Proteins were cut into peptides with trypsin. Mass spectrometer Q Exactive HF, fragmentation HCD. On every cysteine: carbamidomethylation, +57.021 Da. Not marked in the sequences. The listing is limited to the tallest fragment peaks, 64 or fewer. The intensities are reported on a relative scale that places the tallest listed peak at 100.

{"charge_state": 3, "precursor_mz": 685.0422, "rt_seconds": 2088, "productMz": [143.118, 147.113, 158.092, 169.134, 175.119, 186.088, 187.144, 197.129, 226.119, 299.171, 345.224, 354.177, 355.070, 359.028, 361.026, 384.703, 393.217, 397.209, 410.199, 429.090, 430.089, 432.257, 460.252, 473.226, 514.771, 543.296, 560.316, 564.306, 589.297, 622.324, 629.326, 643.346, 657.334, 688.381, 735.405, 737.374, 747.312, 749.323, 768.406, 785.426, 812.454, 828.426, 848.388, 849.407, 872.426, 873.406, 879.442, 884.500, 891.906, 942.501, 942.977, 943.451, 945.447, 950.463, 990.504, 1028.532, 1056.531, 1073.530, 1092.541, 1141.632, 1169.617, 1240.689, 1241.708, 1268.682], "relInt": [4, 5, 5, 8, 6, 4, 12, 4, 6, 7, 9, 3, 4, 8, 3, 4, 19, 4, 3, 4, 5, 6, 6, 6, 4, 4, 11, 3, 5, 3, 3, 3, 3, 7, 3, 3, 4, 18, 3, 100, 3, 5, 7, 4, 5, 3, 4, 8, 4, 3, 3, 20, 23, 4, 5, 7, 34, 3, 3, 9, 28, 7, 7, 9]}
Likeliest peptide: LDEGVRSDALLVPQQGVTR [near certain]
Share of listed intensity explained: 57%; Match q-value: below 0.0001; Stretches of unproven order: L1-A9, G16-T18
Fragment assignments: y1 +R = 175.119 | y4 +GVT = 432.257 | y5 +Q = 560.316 | y6 +Q = 688.381 | y7 +P = 785.426 | y7^2+ = 393.217 | y8 +V = 884.500 | b9 = 943.451 | b10 +L = 1056.531 | b11 +L = 1169.617 | b12 +V = 1268.682 | y1-NH3 = 158.092 | y5-NH3 = 543.296 | y7-NH3 = 768.406 | y7-NH3^2+ = 384.703 | a10 = 1028.532 | a12 = 1240.689 | internal VP-CO = 169.134 | internal QG = 186.088 | internal VP = 197.129 | internal PQ = 226.119 | internal PQQ = 354.177